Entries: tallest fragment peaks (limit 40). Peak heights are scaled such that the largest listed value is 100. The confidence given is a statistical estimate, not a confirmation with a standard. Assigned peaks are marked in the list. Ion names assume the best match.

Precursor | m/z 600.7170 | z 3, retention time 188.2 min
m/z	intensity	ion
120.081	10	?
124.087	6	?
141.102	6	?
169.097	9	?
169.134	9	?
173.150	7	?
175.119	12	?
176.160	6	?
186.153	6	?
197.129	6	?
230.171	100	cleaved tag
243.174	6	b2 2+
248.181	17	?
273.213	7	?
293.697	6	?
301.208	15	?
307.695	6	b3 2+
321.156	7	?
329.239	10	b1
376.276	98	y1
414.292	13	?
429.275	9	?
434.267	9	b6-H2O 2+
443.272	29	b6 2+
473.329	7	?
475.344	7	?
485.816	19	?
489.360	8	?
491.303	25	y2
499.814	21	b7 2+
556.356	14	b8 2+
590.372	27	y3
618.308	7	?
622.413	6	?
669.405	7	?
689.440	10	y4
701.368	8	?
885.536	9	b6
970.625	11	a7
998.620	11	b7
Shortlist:
1) [+229.1629]-VREIASLLVVDK[+229.1629] (confident, 99%)
Chemical formula: C76[13C]8H148N18[15N]2O22; Calculated mass: 1799.1286 Da; Precursor mass error: +0.3 ppm; Share of listed intensity explained: 64%; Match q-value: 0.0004; Residues whose order the peaks leave open: I4-S6

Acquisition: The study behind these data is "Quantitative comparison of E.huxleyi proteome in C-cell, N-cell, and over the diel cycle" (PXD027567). Sample origin: Emiliania huxleyi. The proteins had been digested by trypsin. The fragmentation method was HCD, and the measurements were made on Q Exactive HF.